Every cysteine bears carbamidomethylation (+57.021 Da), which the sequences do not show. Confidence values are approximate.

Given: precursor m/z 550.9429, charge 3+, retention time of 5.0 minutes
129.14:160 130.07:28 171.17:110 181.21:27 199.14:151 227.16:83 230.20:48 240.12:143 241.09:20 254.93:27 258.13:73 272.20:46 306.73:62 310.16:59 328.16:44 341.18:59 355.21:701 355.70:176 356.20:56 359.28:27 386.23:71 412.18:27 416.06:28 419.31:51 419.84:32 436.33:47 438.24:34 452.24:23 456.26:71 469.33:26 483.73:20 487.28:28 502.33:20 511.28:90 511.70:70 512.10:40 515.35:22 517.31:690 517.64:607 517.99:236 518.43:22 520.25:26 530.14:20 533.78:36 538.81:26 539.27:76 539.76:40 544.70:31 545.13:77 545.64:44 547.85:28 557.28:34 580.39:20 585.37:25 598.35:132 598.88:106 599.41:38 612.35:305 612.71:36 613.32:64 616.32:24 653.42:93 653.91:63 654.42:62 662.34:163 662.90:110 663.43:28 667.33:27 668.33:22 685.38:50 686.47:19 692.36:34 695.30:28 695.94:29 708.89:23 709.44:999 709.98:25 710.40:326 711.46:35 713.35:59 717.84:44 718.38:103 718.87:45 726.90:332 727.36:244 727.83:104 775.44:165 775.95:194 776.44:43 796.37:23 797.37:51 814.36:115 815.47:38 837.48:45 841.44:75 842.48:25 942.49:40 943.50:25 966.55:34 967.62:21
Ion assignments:
y6: 709.44
y6²⁺: 355.21
y13³⁺: 517.31
y12²⁺: 726.90
y5: 612.35
y13²⁺: 775.44
y11²⁺: 662.34
b2: 199.14
y10²⁺: 598.35
b7: 814.36
a2: 171.17
y11-H2O²⁺: 653.42
b9-H2O²⁺ or y13-H2O³⁺: 511.28
y3: 386.23
b4: 456.26
b6: 685.38
y2: 272.20
y7: 837.48
b3: 328.16
b8: 942.49
b7 13C: 815.47
b5: 557.28
y8: 966.55
b8 13C: 943.50
y4: 515.35
y8 13C: 967.62
b6 13C: 686.47
Candidate: TPEQTQEKPPENPR 99%
Mass error: +3.6 ppm; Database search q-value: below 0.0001; Taxon: Nitrosopumilus maritimus; Observed mass: 1649.807 Da; Residues the ladder does not order: P13-R14

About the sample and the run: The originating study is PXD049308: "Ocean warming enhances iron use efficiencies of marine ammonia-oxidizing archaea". Source organism: Nitrosopumilus maritimus SCM1. Experimental condition: strain: SCM1; material: whole cells; medium: trace metal clean medium with 1 mM ammonia. Digestion of the proteins employed trypsin. The mass spectrometer used for acquisition was Orbitrap Fusion. Fragment tolerance: 0.5 m/z.